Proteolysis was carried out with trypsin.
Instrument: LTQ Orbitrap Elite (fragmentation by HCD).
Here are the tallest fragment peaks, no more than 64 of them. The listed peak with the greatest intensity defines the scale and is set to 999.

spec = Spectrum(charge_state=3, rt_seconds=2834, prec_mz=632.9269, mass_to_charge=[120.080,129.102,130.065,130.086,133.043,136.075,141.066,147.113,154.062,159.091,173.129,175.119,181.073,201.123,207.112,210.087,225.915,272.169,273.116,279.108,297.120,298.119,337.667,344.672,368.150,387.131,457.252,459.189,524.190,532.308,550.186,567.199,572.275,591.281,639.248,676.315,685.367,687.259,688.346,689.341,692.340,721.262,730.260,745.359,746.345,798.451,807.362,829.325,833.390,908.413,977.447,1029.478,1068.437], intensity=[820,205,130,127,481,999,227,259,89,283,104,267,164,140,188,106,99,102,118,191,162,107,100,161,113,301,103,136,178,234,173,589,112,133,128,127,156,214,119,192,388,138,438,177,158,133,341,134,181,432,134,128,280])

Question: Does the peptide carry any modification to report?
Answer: Yes, it bears carbamylation on the N-terminus, carbamidomethylation on C4, carbamidomethylation on C7 and carbamidomethylation on C10.

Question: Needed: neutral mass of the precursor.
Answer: 1895.759 Da, where the mass equals 3 times (m/z − 1.00728).

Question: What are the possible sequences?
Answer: [+43.0058]-HPEC[+57.0215]YVC[+57.0215]TDC[+57.0215]GTNLK
P(correct): 90%

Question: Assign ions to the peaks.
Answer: 147.113 (y1), 532.308 (y5), 692.340 (y6), 807.362 (y7), 908.413 (y8), 1068.437 (y9), 181.073 (b1), 567.199 (b4), 730.260 (b5), 829.325 (b6), 129.102 (y1-H2O), 130.086 (y1-NH3), 337.667 (y6-H2O++), 387.131 (int. PEC[+57.0215]), 133.043 (Imm-C(cam)), 136.075 (Imm-Y)

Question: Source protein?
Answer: PDZ and LIM domain protein 1 (PDLIM1, O00151), residues 280 to 294.

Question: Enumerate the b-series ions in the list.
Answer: b1, b4, b5 and b6.